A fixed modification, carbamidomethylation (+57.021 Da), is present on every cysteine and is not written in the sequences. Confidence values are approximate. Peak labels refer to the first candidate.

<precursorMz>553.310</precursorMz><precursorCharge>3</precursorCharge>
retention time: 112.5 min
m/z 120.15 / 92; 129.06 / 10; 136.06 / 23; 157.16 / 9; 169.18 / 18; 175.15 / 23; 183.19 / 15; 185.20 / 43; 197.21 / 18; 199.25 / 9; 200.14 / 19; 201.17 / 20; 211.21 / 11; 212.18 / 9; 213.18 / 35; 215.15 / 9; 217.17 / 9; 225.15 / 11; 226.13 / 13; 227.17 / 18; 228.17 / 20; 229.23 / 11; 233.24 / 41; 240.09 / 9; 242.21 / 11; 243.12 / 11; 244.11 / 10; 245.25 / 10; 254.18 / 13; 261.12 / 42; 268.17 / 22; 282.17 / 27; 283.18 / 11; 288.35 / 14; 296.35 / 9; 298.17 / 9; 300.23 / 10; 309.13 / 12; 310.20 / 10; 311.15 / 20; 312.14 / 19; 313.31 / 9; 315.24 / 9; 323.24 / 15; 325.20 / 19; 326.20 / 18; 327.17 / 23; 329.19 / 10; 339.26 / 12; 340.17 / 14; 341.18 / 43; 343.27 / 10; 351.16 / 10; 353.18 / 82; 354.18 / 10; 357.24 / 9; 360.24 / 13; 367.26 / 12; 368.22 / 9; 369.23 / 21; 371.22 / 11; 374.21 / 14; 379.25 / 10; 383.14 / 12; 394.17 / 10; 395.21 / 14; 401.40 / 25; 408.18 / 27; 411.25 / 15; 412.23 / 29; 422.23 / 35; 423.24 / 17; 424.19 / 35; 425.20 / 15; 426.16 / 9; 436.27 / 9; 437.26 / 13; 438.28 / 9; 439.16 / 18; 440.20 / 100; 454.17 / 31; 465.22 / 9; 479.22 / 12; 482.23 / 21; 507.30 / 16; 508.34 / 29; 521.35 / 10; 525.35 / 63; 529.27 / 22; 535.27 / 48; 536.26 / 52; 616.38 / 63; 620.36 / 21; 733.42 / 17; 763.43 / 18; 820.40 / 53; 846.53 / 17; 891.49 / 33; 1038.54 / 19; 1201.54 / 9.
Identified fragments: immonium F 120.15; immonium Y 136.06; y1-H2O 157.16; y1 175.15; a2 185.20; b2 213.18; y2 288.35; b3 360.24; y3 401.40; y4 529.27; y5 616.38; b5 620.36; y6 763.43; y7 820.40; y8 891.49; y9 1038.54
Sequences that fit: {"VLFPYFAGFSQLLR": 0.99}
Elemental formula: C83H120N18O18
Explained intensity: 24%
Bond coverage: 11 of 13
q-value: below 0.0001
Precursor neutral mass: 1656.908 Da
Residues whose order the peaks leave open: V1-L2, P4-Y5

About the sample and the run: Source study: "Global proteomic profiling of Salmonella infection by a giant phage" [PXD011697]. Organism of origin: Salmonella phage SPN3US. Sample conditions: material: cells; medium: M9CA medium with glucose. Proteolysis: trypsin. The instrument used was Orbitrap Fusion Lumos. MS2 resolution: low (0.5 m/z tolerance).